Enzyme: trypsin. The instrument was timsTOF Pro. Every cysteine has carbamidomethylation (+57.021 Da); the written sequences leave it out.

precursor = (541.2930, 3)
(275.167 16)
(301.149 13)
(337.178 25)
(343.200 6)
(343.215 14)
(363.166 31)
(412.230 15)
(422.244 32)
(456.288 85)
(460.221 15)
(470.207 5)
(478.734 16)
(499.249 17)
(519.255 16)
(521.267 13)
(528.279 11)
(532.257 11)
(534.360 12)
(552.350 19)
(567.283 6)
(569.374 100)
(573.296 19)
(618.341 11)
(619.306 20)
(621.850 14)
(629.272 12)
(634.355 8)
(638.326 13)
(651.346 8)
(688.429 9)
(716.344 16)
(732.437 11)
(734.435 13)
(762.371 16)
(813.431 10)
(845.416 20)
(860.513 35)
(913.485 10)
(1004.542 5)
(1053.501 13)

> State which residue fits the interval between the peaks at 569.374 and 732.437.
A difference of 163.063 is observed; it matches tyrosine (Y), residue mass 163.063.

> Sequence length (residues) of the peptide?
Residue count: 16.

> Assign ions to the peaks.
y3 at 343.215 | y4 at 456.288 | y5 at 569.374 | y6 at 732.437 | y8 at 860.513 | y10 at 1004.542 | b3 at 363.166 | b5 at 519.255 | b8 at 762.371 | b11 at 1053.501 | y5-NH3 at 552.350 | y8-NH3^2 at 422.244 | y13-NH3^2 at 621.850 | int(GVGS) at 301.149

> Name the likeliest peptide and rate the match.
SFQVGVGSGAYLIAPR
Reliability: 0.99